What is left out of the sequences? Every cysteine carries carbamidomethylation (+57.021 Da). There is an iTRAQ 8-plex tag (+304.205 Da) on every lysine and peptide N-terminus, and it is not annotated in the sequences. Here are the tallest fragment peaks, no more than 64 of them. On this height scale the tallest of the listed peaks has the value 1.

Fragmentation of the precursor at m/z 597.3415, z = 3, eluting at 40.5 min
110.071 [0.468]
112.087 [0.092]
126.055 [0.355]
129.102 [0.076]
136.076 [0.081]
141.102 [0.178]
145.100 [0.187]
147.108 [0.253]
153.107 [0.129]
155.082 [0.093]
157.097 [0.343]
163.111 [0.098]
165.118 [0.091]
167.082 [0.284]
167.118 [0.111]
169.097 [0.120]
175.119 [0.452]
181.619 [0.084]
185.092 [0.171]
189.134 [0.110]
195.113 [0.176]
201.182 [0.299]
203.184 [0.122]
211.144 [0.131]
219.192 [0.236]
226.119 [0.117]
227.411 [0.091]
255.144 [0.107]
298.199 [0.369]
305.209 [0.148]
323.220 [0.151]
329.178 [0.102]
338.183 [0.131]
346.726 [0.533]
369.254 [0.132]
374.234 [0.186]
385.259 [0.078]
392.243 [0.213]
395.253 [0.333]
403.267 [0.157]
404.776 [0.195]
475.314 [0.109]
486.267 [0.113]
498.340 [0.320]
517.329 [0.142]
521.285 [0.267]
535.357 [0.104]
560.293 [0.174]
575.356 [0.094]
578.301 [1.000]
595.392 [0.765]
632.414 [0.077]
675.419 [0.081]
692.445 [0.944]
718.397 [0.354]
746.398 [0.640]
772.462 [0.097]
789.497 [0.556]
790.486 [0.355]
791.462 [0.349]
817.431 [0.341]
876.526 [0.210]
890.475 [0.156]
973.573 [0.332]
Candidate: SEGPAAPSPPPPLLR (99%)
PTMs: only the fixed ones
Elemental formula: C74[13C]7H132N21[15N]O23
Calculated mass: 1789.0041 Da
Source protein: Synaptic vesicle membrane protein VAT-1 homolog (VAT1, A0A452EGM8)
Position in protein: 44-58
Species: Capra hircus
Precursor neutral mass: 1789.003 Da
Cleavage: one end was not made by the enzyme
Stretches of unproven order: P4-A5, P12-L14
Assigned peaks: 112.087 = R-NH3 immonium, 141.102 = int. PA-CO, 155.082 = int. GP, 157.097 = int. PS-CO, 167.082 = int. PS-H2O, 167.118 = int. PP-CO, 169.097 = int. PA, 175.119 = y1, 185.092 = int. PS, 195.113 = int. PP, 211.144 = int. PL, 226.119 = int. GPA, 298.199 = y5^2+, 346.726 = y6^2+, 392.243 = b1, 395.253 = y7^2+, 498.340 = y4, 521.285 = b2, 560.293 = b3-H2O, 578.301 = b3, 595.392 = y5, 675.419 = y6-NH3, 692.445 = y6, 746.398 = b5, 772.462 = y7-NH3, 789.497 = y7, 817.431 = b6, 876.526 = y8, 973.573 = y9

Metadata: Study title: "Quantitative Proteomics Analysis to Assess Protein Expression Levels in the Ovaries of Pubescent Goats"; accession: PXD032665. Material from Capra hircus was analysed. Recorded for this sample: strain: Anhui white goat; material: ovary; itraq mix: prepubertal and pubertal ovaries. Proteolysis: trypsin. Mass spectrometer used: Q Exactive HF.